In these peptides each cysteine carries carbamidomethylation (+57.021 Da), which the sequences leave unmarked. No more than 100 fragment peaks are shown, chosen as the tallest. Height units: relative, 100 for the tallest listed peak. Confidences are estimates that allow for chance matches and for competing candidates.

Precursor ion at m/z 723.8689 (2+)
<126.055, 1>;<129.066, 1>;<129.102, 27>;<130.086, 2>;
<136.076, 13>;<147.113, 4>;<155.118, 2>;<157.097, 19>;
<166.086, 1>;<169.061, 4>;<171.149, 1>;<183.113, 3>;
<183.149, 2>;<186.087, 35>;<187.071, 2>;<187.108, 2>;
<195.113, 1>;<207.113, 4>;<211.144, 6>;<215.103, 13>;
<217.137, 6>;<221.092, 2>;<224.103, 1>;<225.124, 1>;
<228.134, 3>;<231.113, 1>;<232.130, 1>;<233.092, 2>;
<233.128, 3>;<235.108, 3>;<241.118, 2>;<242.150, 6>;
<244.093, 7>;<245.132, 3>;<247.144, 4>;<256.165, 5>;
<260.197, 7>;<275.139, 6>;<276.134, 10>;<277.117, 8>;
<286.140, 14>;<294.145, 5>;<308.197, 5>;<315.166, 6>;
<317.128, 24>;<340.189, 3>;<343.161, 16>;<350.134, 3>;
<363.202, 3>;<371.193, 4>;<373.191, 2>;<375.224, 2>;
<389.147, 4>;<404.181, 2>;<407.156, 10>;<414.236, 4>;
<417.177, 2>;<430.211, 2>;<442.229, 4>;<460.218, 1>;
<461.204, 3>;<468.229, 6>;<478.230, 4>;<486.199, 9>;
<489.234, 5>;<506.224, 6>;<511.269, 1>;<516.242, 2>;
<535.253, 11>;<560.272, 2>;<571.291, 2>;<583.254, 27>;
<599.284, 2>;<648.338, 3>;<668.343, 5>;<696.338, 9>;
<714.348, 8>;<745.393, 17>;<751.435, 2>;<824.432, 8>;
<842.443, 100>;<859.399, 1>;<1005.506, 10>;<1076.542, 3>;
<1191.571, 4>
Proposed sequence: GVVDAYPPLCDIK
Assignment confidence: 99%
Monoisotopic mass: 1445.7225 Da
Precursor error: +0.5 ppm
Backbone bonds with an ion: 11 of 12
Order taken from the database: G1-V2
Explained peaks:
mz,ion
842.443,y7
129.102,a2
583.254,int(PPLCD)
157.097,b2
745.393,y6
286.140,int(VDA)
215.103,int(VD)
136.076,imm(Y)
535.253,y4
1005.506,y8
696.338,int(PPLCDI)
486.199,int(PLCD)
824.432,y7-H2O
260.197,y2
211.144,int(PL)
468.229,int(PPLC)
256.165,b3
308.197,int(PPL)
1191.571,y10
371.193,b4
442.229,b5
389.147,int(LCD)
414.236,a5
207.113,int(AY-CO)
147.113,y1
350.134,int(DAY)
1076.542,y9
235.108,int(AY)
648.338,y5
599.284,int(PLCDI)
187.071,int(DA)
375.224,y3
187.108,int(VD-CO)
183.149,int(PL-CO)
130.086,y1-NH3
195.113,int(PP)

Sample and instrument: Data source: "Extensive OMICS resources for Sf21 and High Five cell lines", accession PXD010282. Organisms in this study: Spodoptera frugiperda and Trichoplusia ni. Conditions of this sample: strain: Sf21; material: cells; extract: tryptic peptides, high pH reversed-phase prefractionated; method: MaxQuant Andromeda peak list, HCD FTMS. The sample was digested using trypsin. Processing: isotope clusters collapsed and converted to charge 1; other peaks left as measured.